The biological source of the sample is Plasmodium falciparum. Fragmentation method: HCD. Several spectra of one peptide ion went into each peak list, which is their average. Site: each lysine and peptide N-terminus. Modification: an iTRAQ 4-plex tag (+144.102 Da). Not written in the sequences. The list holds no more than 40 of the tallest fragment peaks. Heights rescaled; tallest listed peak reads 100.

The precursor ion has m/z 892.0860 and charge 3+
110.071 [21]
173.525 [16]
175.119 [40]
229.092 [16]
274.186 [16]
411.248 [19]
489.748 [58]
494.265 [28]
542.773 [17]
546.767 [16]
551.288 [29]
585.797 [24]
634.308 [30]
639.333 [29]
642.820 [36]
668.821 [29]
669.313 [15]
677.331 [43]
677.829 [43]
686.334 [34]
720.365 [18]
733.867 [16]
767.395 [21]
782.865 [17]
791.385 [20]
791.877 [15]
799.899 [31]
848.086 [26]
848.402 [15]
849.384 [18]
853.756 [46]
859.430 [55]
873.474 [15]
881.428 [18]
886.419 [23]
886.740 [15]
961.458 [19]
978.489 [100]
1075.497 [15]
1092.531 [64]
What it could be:
1. NKNNNNNS[+79.9663]NSINPNQNNHVR (confidence 0.80)
2. NKNNNNNSNS[+79.9663]INPNQNNHVR (confidence 0.15)
The peaks do not settle the modification site.
Ion assignments for the first candidate: {"imm H": 110.071, "y1": 175.119, "internal NN": 229.092, "y2": 274.186, "y3": 411.248, "y8²⁺": 489.748, "b6²⁺": 494.265, "b7-NH3²⁺": 542.773, "y9²⁺": 546.767, "b7²⁺": 551.288, "b8-H3PO4²⁺": 585.797, "y5": 639.333, "b9-H3PO4²⁺": 642.820, "b10-H3PO4²⁺": 686.334, "y6": 767.395, "b11-H2O²⁺": 782.865, "b11²⁺": 791.877, "b12-H3PO4²⁺": 799.899, "precursor-H3PO4³⁺": 859.430, "b5": 873.474, "y7": 881.428, "precursor-NH3³⁺": 886.419, "precursor-NH3³⁺ M+1": 886.740, "y8-NH3": 961.458, "y8": 978.489, "b16²⁺": 1075.497, "y9": 1092.531}